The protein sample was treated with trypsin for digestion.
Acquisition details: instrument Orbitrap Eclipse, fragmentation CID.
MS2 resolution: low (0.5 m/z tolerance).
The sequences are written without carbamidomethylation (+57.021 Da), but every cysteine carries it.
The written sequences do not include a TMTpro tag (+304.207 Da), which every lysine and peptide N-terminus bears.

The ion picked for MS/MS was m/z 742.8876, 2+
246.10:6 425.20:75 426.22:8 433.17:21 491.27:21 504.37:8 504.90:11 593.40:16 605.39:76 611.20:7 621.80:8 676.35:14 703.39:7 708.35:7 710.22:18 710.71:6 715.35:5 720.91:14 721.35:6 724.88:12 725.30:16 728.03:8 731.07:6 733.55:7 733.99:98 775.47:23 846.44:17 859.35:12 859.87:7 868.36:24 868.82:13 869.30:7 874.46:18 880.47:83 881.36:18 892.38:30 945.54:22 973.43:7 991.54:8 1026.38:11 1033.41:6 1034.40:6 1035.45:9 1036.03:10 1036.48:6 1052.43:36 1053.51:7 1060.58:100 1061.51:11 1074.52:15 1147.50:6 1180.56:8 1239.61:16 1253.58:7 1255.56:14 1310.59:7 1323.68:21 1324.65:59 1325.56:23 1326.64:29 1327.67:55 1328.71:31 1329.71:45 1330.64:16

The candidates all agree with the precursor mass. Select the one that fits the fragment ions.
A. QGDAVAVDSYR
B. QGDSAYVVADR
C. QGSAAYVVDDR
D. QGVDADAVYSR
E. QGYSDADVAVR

Result: A, QGDAVAVDSYR. Series b and y, matched ions: 13 for A, 5 for B, 4 for C, 7 for D and 3 for E.

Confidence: 99%
Labelled peaks: y3+ at 425.20, y6+ at 710.22, y8+ at 880.47, y10+ at 1052.43, b1+ at 433.17, b3+ at 605.39, b4+ at 676.35, b5+ at 775.47, b6+ at 846.44, b7+ at 945.54, b8+ at 1060.58, b9+ at 1147.50, b10+ at 1310.59, y10-H2O+ at 1034.40, y10-NH3+ at 1035.45, prec-H2O++ at 733.99, y3+ iso1 at 426.22, y8+ iso1 at 881.36, y10+ iso1 at 1053.51, b8+ iso1 at 1061.51